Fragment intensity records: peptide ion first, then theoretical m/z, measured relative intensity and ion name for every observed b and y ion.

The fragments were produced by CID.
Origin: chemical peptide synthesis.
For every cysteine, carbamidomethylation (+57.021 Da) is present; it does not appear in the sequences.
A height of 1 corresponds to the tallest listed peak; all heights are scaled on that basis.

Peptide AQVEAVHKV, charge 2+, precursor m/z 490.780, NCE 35
m/z 200.103 y 0.68 ion b2,
m/z 246.181 y 0.19 ion y2,
m/z 299.171 y 0.22 ion b3,
m/z 383.240 y 0.25 ion y3,
m/z 391.232 y 0.16 ion y7(2+),
m/z 428.214 y 0.08 ion b4,
m/z 432.240 y 0.22 ion b8(2+),
m/z 455.261 y 0.10 ion y8(2+),
m/z 482.309 y 0.50 ion y4,
m/z 499.251 y 0.04 ion b5,
m/z 553.346 y 0.23 ion y5,
m/z 598.320 y 0.10 ion b6,
m/z 682.388 y 0.60 ion y6,
m/z 735.378 y 0.26 ion b7,
m/z 781.457 y 1.00 ion y7,
m/z 863.473 y 0.02 ion b8

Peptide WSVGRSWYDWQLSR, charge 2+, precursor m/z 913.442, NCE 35
m/z 503.294 y 0.01 ion y4,
m/z 586.310 y 0.04 ion b5,
m/z 673.342 y 0.02 ion b6,
m/z 689.373 y 1.00 ion y5,
m/z 698.841 y 0.01 ion y10(2+),
m/z 726.328 y 0.01 ion b11(2+),
m/z 776.886 y 0.02 ion y12(2+),
m/z 804.400 y 0.04 ion y6,
m/z 820.402 y 0.01 ion y13(2+),
m/z 859.421 y 0.02 ion b7,
m/z 967.463 y 0.04 ion y7,
m/z 1022.484 y 0.03 ion b8,
m/z 1137.511 y 0.97 ion b9,
m/z 1153.542 y 0.04 ion y8,
m/z 1240.575 y 0.10 ion y9,
m/z 1323.591 y 0.02 ion b10,
m/z 1451.649 y 0.02 ion b11,
m/z 1651.765 y 0.02 ion b13

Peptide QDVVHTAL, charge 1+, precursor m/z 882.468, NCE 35
m/z 343.161 y 0.02 ion b3,
m/z 441.246 y 0.50 ion y4,
m/z 442.230 y 0.06 ion b4,
m/z 540.314 y 0.15 ion y5,
m/z 579.289 y 0.30 ion b5,
m/z 639.382 y 0.24 ion y6,
m/z 680.336 y 0.76 ion b6,
m/z 751.373 y 1.00 ion b7

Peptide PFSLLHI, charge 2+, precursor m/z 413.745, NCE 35
m/z 132.102 y 0.04 ion y1,
m/z 245.128 y 0.24 ion b2,
m/z 269.161 y 0.10 ion y2,
m/z 332.160 y 0.05 ion b3,
m/z 348.197 y 1.00 ion b6(2+),
m/z 365.218 y 0.01 ion y6(2+),
m/z 382.245 y 0.10 ion y3,
m/z 445.245 y 0.04 ion b4,
m/z 495.329 y 0.06 ion y4,
m/z 558.329 y 0.11 ion b5,
m/z 582.361 y 0.87 ion y5,
m/z 695.388 y 0.14 ion b6,
m/z 729.429 y 0.18 ion y6

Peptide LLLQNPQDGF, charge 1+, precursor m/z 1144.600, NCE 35
m/z 340.259 y 0.01 ion b3,
m/z 466.193 y 0.03 ion y4,
m/z 468.318 y 0.02 ion b4,
m/z 563.246 y 1.00 ion y5,
m/z 582.361 y 0.19 ion b5,
m/z 677.289 y 0.44 ion y6,
m/z 679.414 y 0.06 ion b6,
m/z 805.348 y 0.11 ion y7,
m/z 807.472 y 0.08 ion b7,
m/z 918.432 y 0.26 ion y8,
m/z 922.499 y 0.53 ion b8,
m/z 979.521 y 0.27 ion b9,
m/z 1031.516 y 0.01 ion y9

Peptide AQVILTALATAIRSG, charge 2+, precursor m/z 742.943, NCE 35
m/z 299.171 y 0.03 ion b3,
m/z 319.172 y 0.12 ion y3,
m/z 412.255 y 0.03 ion b4,
m/z 432.257 y 0.11 ion y4,
m/z 480.777 y 0.01 ion y10(2+),
m/z 503.294 y 0.15 ion y5,
m/z 525.340 y 0.04 ion b5,
m/z 593.861 y 0.03 ion y12(2+),
m/z 604.341 y 0.24 ion y6,
m/z 626.387 y 0.08 ion b6,
m/z 643.396 y 0.04 ion y13(2+),
m/z 661.911 y 1.00 ion b13(2+),
m/z 675.378 y 0.15 ion y7,
m/z 697.424 y 0.14 ion b7,
m/z 705.427 y 0.55 ion b14(2+),
m/z 707.425 y 0.02 ion y14(2+),
m/z 788.462 y 0.11 ion y8,
m/z 810.508 y 0.09 ion b8,
m/z 859.500 y 0.05 ion y9,
m/z 881.545 y 0.18 ion b9,
m/z 960.547 y 0.07 ion y10,
m/z 982.593 y 0.11 ion b10,
m/z 1053.630 y 0.05 ion b11,
m/z 1073.631 y 0.05 ion y11,
m/z 1166.714 y 0.16 ion b12,
m/z 1186.715 y 0.03 ion y12,
m/z 1285.784 y 0.01 ion y13

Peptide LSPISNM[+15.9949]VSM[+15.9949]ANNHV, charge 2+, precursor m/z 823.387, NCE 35
m/z 411.260 y 0.01 ion b4,
m/z 498.292 y 0.01 ion b5,
m/z 554.268 y 0.02 ion y5,
m/z 618.261 y 0.02 ion y11(2+),
m/z 701.304 y 0.03 ion y6,
m/z 723.329 y 1.00 ion y13(2+),
m/z 759.371 y 0.03 ion b7,
m/z 764.848 y 0.03 ion b14(2+),
m/z 766.845 y 0.05 ion y14(2+),
m/z 788.336 y 0.08 ion y7,
m/z 858.439 y 0.01 ion b8,
m/z 887.404 y 0.03 ion y8,
m/z 1034.439 y 0.02 ion y9,
m/z 1148.482 y 0.06 ion y10,
m/z 1235.514 y 0.07 ion y11

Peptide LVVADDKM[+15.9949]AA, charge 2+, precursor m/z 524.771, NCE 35
m/z 161.092 y 0.02 ion y2,
m/z 213.160 y 0.35 ion b2,
m/z 308.127 y 0.02 ion y3,
m/z 312.228 y 0.16 ion b3,
m/z 371.211 y 0.01 ion b7(2+),
m/z 383.265 y 0.10 ion b4,
m/z 418.695 y 0.25 ion y8(2+),
m/z 436.222 y 0.08 ion y4,
m/z 444.728 y 0.11 ion b8(2+),
m/z 468.229 y 0.04 ion y9(2+),
m/z 480.247 y 0.68 ion b9(2+),
m/z 498.292 y 0.10 ion b5,
m/z 551.249 y 0.08 ion y5,
m/z 613.319 y 0.05 ion b6,
m/z 666.276 y 0.29 ion y6,
m/z 737.313 y 0.44 ion y7,
m/z 741.414 y 0.07 ion b7,
m/z 836.382 y 1.00 ion y8,
m/z 888.450 y 0.11 ion b8,
m/z 935.450 y 0.02 ion y9,
m/z 959.487 y 0.02 ion b9

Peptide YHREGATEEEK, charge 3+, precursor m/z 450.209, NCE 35
m/z 147.113 y 0.05 ion y1,
m/z 229.119 y 0.05 ion b3(2+),
m/z 276.155 y 0.25 ion y2,
m/z 293.640 y 0.03 ion b4(2+),
m/z 301.130 y 0.16 ion b2,
m/z 318.148 y 0.03 ion y5(2+),
m/z 322.151 y 0.03 ion b5(2+),
m/z 353.666 y 0.15 ion y6(2+),
m/z 357.670 y 0.08 ion b6(2+),
m/z 405.198 y 0.03 ion y3,
m/z 408.193 y 0.07 ion b7(2+),
m/z 472.715 y 0.11 ion b8(2+),
m/z 524.749 y 0.48 ion y9(2+),
m/z 534.241 y 0.05 ion y4,
m/z 537.236 y 1.00 ion b9(2+),
m/z 593.278 y 0.57 ion y10(2+),
m/z 601.757 y 0.26 ion b10(2+),
m/z 635.288 y 0.08 ion y5,
m/z 706.325 y 0.02 ion y6,
m/z 714.332 y 0.03 ion b6,
m/z 763.347 y 0.03 ion y7,
m/z 944.422 y 0.02 ion b8

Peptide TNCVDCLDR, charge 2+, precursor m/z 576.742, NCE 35
m/z 175.119 y 0.04 ion y1,
m/z 216.098 y 0.17 ion b2,
m/z 290.146 y 0.13 ion y2,
m/z 339.647 y 0.07 ion y5(2+),
m/z 376.129 y 0.21 ion b3,
m/z 403.230 y 0.09 ion y3,
m/z 469.197 y 0.31 ion y7(2+),
m/z 475.197 y 0.12 ion b4,
m/z 526.218 y 0.10 ion y8(2+),
m/z 563.261 y 0.36 ion y4,
m/z 590.224 y 0.11 ion b5,
m/z 678.288 y 1.00 ion y5,
m/z 750.255 y 0.01 ion b6,
m/z 777.356 y 0.55 ion y6,
m/z 863.339 y 0.04 ion b7,
m/z 937.387 y 0.77 ion y7,
m/z 978.366 y 0.06 ion b8